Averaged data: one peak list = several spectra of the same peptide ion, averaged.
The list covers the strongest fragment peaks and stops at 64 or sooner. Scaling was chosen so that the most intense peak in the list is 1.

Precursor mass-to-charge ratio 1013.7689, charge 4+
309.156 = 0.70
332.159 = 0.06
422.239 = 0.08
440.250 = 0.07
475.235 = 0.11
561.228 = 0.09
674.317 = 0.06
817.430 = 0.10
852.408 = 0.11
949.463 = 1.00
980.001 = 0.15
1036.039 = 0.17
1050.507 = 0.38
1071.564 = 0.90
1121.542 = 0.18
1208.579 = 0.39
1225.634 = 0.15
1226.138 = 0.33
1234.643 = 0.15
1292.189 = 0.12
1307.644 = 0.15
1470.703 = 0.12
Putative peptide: LPSALDN(deam)RPLKFEEFEALAPQTIYVSATPGNYELEK (0.60); else another sequence or form (0.40)
Assignments: 852.408 is y7, 949.463 is y8, 475.235 is y8²⁺, 1050.507 is y9, 1121.542 is y10, 1208.579 is y11, 1307.644 is y12, 1470.703 is y13, 980.001 is b17²⁺, 1226.138 is b22-H2O²⁺, 440.250 is internal PQTI, 561.228 is internal PGNYE, 674.317 is internal PGNYEL

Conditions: The sample analysed here came from Escherichia coli. Fragment ions were generated by HCD.